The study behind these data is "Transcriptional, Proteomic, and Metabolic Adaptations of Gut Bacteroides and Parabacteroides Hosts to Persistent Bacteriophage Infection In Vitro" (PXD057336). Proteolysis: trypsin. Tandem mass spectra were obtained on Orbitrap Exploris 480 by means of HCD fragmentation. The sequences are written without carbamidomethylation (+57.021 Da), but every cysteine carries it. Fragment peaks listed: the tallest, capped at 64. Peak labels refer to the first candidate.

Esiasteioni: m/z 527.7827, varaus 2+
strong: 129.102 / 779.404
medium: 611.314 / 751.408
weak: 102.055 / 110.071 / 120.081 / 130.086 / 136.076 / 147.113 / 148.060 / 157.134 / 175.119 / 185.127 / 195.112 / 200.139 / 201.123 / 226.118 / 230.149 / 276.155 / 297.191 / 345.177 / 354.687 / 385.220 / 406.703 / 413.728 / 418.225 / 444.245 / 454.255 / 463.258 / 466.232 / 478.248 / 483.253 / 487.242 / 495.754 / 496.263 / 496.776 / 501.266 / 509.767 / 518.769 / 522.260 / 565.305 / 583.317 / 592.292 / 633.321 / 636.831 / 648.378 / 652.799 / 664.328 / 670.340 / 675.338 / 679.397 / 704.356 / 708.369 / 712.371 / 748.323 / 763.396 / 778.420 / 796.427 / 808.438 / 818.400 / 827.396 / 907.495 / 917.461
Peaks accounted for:
148.060	y1 +E
276.155	y2 +K
444.245	y4 +PA
670.340	y6 +PE
413.728	y7(2+) +R
478.248	y8(2+) +E
385.220	b3 +VER
611.314	b5 +PE
708.369	b6 +P
354.687	b6(2+)
779.404	b7 +A
907.495	b8 +K
454.255	b8(2+)
808.438	y7-18
201.123	a2
583.317	a5
751.408	a7
518.769	prec-18(2+)
297.191	PAK internal
102.055	imm E
Rank 1: VERPEPAKE
P(correct): 99%
Next best: none
Modified residues: none | Chemical formula: C45H75N13O16 | Precursor error: +5.1 ppm | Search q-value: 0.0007 | Protein match: ATP-dependent zinc metalloprotease FtsH (ftsH, A0A3E4KSY1) | Location: 691-699 | Measured neutral mass: 1053.551 Da | Termini: one end was not made by the enzyme | Stretches of unproven order: P4-E5